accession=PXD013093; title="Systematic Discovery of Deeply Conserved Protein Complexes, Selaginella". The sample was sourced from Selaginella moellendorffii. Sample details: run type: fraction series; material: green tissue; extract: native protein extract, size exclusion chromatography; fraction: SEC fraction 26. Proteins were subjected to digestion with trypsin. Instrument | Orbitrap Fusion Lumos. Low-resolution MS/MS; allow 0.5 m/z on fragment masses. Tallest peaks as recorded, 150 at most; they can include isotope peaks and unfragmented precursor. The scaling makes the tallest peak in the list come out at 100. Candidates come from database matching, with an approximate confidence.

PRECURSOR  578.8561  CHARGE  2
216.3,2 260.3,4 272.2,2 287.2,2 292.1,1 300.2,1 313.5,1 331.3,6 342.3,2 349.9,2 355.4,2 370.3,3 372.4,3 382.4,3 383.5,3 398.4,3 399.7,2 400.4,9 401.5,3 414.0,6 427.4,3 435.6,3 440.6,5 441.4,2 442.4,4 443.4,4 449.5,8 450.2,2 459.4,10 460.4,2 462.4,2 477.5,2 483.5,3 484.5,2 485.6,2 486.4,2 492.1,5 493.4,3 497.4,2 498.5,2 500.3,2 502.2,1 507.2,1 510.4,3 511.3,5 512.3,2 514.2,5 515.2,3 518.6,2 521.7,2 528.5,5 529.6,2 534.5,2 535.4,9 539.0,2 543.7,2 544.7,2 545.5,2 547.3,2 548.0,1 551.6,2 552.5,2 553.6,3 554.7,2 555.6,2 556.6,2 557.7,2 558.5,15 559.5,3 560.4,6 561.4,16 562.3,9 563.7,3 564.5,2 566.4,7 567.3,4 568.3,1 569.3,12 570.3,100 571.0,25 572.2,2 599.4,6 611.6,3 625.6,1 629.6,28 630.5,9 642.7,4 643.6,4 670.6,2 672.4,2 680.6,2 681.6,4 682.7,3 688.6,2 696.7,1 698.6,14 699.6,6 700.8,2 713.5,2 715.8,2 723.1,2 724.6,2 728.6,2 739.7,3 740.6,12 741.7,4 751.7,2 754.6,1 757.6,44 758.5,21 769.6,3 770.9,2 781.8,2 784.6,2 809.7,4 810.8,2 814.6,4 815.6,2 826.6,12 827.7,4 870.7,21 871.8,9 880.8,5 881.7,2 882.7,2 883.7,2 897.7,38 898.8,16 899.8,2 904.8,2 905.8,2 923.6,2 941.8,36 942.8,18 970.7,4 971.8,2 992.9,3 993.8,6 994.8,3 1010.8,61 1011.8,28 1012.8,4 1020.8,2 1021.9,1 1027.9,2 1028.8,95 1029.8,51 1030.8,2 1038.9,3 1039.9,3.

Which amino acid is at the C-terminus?
K, lysine.

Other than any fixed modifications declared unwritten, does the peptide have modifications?
No, none.

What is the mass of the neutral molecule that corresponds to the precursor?
In daltons, 1155.698, from (m/z − 1.00728) × 2.

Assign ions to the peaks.
y2 260.3, y3 331.3, y4 459.4, y5 558.5, y6 629.6, y7 757.6, y8 870.7, y9 941.8, y10 1028.8, b2 216.3, b4 400.4, b5 528.5, b6 599.4, b7 698.6, b8 826.6, b9 897.7, b9^2 449.5, b10 1010.8, y4-NH3 442.4, y7-NH3 740.6, b4-H2O 382.4, b5-H2O 510.4, b7-H2O 680.6, b7-NH3 681.6, b10-NH3 993.8, p-H2O^2 570.3, b4 iso1 401.5, y4 iso1 460.4, b5 iso1 529.6, y5 iso1 559.5, y6 iso1 630.5, b7 iso1 699.6, y7-NH3 iso1 741.7, y7 iso1 758.5, b8 iso1 827.7, y8 iso1 871.8, b9 iso1 898.8, y9 iso1 942.8, b10-NH3 iso1 994.8, y10 iso1 1029.8

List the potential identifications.
  KSAIQAVQAIK [very strong]

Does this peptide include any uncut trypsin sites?
1, located after K1.

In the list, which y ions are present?
y2, y3, y4, y5, y6, y7, y8, y9 and y10.

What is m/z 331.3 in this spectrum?
m/z 331.3 represents y3, namely the last 3 residues (AIK), charge 1+.

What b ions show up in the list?
b2, b4, b5, b6, b7, b8, b9 and b10.